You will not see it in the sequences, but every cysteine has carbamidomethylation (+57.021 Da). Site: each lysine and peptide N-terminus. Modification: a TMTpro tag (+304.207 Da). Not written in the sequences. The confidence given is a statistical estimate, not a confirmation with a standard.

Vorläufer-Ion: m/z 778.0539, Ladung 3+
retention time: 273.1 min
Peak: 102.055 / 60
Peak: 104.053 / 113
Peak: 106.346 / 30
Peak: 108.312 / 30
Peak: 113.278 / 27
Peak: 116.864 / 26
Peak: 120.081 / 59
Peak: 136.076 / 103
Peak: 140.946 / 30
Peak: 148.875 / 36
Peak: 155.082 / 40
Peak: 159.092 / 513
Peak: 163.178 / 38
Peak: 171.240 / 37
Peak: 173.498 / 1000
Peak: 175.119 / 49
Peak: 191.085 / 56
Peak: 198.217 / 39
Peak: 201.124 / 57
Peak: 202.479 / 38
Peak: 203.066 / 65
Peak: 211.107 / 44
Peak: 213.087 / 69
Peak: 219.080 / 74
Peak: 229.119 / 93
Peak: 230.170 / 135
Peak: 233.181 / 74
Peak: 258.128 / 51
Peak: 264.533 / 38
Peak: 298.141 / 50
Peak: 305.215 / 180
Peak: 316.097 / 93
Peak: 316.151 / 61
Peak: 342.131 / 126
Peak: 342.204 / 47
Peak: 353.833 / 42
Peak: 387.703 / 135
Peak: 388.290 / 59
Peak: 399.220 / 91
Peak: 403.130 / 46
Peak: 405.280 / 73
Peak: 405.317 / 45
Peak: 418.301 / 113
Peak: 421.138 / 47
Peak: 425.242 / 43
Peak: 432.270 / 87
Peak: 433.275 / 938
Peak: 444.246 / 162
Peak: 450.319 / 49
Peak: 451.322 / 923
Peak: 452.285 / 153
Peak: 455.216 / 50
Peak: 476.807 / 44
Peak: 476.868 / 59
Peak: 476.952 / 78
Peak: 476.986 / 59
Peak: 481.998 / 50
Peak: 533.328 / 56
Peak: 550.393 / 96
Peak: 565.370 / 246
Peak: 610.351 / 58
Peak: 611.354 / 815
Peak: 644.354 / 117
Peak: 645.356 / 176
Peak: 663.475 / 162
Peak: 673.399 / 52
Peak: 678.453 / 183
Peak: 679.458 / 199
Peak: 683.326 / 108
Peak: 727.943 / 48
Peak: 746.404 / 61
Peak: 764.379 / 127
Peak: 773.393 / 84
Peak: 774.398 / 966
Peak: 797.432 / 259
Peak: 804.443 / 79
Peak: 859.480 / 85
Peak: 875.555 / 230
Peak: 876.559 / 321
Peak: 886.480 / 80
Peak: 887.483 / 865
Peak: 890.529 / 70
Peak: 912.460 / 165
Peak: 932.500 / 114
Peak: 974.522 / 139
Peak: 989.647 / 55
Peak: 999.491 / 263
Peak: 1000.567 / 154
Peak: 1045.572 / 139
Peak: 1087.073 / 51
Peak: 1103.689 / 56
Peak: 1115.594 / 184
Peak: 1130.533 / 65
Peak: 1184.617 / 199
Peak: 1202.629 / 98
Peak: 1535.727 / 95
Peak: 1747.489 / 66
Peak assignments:
* 451.322 = y1
* 611.354 = y2
* 797.432 = y3
* 399.220 = y3(2+)
* 912.460 = y4
* 999.491 = y5
* 1130.533 = y6
* 433.275 = b1
* 645.356 = b3
* 774.398 = b4
* 887.483 = b5
* 1000.567 = b6
* 1115.594 = b7
* 1202.629 = b8
* 1535.727 = b11
* 1184.617 = b8-18
* 405.280 = a1
* 746.404 = a4
* 191.085 = internal-SM-28
* 201.124 = internal-LD-28
* 203.066 = internal-DS
* 213.087 = internal-PD
* 219.080 = internal-SM
* 229.119 = internal-LD
* 298.141 = internal-LDS-18
* 316.151 = internal-LDS
* 342.131 = internal-PDE
* 342.204 = internal-LLD
* 421.138 = internal-DSMS
* 455.216 = internal-PDEL
* 683.326 = internal-PDELLD
* 102.055 = imm E
* 104.053 = imm M
* 159.092 = imm W
* 305.215 = cleaved tag
Match: QPDELLDSMSDWCK, very high, 99%
Elemental formula: C88[13C]14H160N20[15N]4O33S2; Backbone bonds with an ion: 12 of 13; Species: Mus musculus

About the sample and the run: The analysed material came from Mus musculus. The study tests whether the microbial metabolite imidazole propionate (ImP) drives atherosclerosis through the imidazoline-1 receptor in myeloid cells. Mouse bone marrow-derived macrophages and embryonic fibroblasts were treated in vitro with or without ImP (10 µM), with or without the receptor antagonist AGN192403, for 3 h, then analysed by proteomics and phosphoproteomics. Proteins were subjected to digestion with trypsin. Instrument used: Orbitrap Fusion. Fragmentation used: HCD.